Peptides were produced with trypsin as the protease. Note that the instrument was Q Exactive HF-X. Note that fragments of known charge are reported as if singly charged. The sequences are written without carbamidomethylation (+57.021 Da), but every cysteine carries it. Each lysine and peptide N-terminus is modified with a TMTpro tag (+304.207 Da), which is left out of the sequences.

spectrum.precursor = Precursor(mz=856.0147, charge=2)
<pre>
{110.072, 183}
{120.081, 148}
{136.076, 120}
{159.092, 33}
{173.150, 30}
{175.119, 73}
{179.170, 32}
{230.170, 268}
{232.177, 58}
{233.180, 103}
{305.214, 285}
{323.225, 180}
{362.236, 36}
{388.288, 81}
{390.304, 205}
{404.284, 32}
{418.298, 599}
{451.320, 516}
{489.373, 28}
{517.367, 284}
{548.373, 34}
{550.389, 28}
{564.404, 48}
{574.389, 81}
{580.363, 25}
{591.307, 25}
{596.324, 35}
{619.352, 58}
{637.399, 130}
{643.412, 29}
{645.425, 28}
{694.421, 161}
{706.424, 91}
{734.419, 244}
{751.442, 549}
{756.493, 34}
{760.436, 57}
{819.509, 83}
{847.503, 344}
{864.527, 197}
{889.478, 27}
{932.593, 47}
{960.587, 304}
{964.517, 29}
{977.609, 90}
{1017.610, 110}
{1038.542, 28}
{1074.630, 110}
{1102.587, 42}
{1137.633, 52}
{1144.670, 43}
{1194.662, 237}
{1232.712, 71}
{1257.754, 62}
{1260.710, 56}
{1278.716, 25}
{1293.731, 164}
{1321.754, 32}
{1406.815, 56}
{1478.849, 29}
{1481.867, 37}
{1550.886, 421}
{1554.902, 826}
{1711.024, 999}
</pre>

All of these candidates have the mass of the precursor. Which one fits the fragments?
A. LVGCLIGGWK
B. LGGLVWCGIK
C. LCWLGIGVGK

Option A.

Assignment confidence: 99%
Assignments:
mz,ion
451.320,y1
637.399,y2
694.421,y3
751.442,y4
864.527,y5
977.609,y6
1137.633,y7
1194.662,y8
1293.731,y9
418.298,b1
517.367,b2
574.389,b3
734.419,b4
847.503,b5
960.587,b6
1017.610,b7
1074.630,b8
1260.710,b9
390.304,a1
489.373,a2
706.424,a4
819.509,a5
932.593,a6
1232.712,a9
1711.024,parent
159.092,immonium W
305.214,whole tag